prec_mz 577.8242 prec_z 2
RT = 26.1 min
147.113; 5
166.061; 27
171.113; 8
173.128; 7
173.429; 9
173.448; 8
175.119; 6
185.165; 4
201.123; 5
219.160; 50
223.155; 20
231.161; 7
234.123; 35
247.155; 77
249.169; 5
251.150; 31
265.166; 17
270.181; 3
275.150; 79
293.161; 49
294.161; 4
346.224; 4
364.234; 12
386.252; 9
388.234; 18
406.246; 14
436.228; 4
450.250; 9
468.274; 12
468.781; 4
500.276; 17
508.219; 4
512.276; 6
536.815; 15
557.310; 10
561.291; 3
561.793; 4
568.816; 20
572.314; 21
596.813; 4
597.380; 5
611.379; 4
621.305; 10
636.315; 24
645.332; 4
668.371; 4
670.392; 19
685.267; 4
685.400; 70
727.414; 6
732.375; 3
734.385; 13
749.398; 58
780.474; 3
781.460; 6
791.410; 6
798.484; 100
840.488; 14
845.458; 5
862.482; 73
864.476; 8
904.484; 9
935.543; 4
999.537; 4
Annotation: 147.113 (y1 +K); 450.250 (y3 +M[Oxidation]R); 636.315 (y5 +GE); 749.398 (y6 +L); 862.482 (y7 +I); 999.537 (y8 +H); 500.276 (y8++); 293.161 (b2 +[Acetyl]-IH); 406.246 (b3 +I); 386.252 (y3-CH4SO); 572.314 (y5-CH4SO); 685.400 (y6-CH4SO); 732.375 (y6-NH3); 798.484 (y7-CH4SO); 845.458 (y7-NH3); 935.543 (y8-CH4SO); 468.274 (y8-CH4SO++); 275.150 (b2-H2O); 388.234 (b3-H2O); 265.166 (a2); 568.816 (precursor-H2O++); 364.234 (int(HIL))
Proposed sequence: [Acetyl]-IHILGEM[Oxidation]RK
Confidence in the match: moderate, 80%
Other possibilities: something unlisted (very low, 20%)
Measured neutral mass: 1153.634 Da

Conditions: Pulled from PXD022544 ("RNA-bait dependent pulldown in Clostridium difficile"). In terms of species, the sample is from Clostridioides difficile 630. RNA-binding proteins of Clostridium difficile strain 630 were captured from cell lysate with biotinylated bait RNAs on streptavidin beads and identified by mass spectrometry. Experimental condition: strain: 630; material: cell lysate; extract: RNA-bait pull-down eluate (streptavidin beads). Proteolytic enzyme: trypsin. Data were collected with HCD fragmentation on Orbitrap Fusion.